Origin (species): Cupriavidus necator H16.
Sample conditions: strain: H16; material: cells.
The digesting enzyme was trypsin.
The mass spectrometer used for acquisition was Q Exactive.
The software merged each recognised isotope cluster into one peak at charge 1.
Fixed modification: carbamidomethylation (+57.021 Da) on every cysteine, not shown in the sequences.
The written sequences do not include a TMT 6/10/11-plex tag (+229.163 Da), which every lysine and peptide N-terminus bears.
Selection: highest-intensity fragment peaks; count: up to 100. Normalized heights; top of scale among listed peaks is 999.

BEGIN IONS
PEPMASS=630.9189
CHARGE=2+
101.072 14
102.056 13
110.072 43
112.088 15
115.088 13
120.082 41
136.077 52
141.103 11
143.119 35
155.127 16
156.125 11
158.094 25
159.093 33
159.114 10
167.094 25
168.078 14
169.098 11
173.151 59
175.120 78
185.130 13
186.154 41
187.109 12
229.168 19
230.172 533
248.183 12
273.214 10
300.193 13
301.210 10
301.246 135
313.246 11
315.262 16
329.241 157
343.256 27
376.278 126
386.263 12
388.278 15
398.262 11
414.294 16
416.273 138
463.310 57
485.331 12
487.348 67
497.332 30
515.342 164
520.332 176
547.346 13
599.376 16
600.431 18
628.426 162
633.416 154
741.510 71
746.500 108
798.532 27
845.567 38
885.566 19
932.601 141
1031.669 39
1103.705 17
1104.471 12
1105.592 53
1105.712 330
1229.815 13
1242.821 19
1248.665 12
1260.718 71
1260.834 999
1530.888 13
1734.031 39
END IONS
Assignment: VSVILGSK (prob. 99%)
Modifications: only the fixed ones; Theoretical neutral mass: 1259.8219 Da; Intensity explained: 71%; Backbone bonds with an ion: 7 of 7; Order not fixed by the main ion series: none
Peak assignments:
| m/z | ion |
|---|---|
| 376.28 | y1 |
| 463.31 | y2 |
| 520.33 | y3 |
| 633.42 | y4 |
| 746.50 | y5 |
| 845.57 | y6 |
| 932.60 | y7 |
| 329.24 | b1 |
| 416.27 | b2 |
| 515.34 | b3 |
| 628.43 | b4 |
| 741.51 | b5 |
| 798.53 | b6 |
| 885.57 | b7 |
| 398.26 | b2-H2O |
| 497.33 | b3-H2O |
| 301.25 | a1 |
| 388.28 | a2 |
| 487.35 | a3 |
| 600.43 | a4 |
| 1260.83 | p |
| 300.19 | SVI internal |
| 230.17 | whole tag |